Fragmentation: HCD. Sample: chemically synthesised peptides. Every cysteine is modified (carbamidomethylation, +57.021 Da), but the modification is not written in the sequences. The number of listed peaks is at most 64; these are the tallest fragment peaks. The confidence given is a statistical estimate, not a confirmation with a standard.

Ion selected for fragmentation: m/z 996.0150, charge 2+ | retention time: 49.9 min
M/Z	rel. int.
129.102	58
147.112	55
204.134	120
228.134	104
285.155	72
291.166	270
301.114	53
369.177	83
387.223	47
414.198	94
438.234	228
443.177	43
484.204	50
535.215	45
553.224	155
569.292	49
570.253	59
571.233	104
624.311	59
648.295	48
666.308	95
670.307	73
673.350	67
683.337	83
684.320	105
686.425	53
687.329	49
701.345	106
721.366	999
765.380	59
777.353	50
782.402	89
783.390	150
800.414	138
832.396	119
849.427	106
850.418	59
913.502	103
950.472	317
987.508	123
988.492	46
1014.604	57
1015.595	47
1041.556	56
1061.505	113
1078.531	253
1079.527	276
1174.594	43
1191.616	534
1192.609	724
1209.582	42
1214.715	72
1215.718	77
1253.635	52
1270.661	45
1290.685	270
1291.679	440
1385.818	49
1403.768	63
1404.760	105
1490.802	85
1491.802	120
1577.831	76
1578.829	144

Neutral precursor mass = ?
Mass (neutral) 1990.015 Da, computed as (m/z − 1.00728) × 2.

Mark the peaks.
y1-H2O 129.102
y1 147.112
y2 204.134
b2 228.134
b3 285.155
y3 291.166
internal-NGE 301.114
internal-SSLV 387.223
b4 414.198
y4 438.234
b5-NH3 484.204
b6-H2O 570.253
b6-NH3 571.233
y5 624.311
a7 673.350
b7-H2O 683.337
b7-NH3 684.320
b7 701.345
y6 721.366
b8-H2O 782.402
b8-NH3 783.390
b8 800.414
y7-NH3 832.396
y7 849.427
b9 913.502
y8 950.472
prec-NH3^2 987.508
b10 1041.556
y9-NH3 1061.505
y9 1078.531
y9 M+1 1079.527
y10-NH3 1174.594
y10 1191.616
y10 M+1 1192.609
b12-NH3 1253.635
b12 1270.661
y11 1290.685
y12 1403.768
y12 M+1 1404.760
y13 1490.802
y13 M+1 1491.802
y14 1577.831
y14 M+1 1578.829

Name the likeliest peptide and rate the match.
#1 LNGESSLVLQTQPWFSGK (near certain)

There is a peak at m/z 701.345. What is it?
The peak at m/z 701.345 belongs to b7, i.e. the first 7 residues (LNGESSL), charge 1+.

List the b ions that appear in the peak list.
b2, b3, b4, b7, b8, b9, b10 and b12.

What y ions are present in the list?
y1, y2, y3, y4, y5, y6, y7, y8, y9, y10, y11, y12, y13 and y14.

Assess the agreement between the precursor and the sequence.
The calculated m/z equals 996.0153; accordingly, the error equals -0.3 ppm.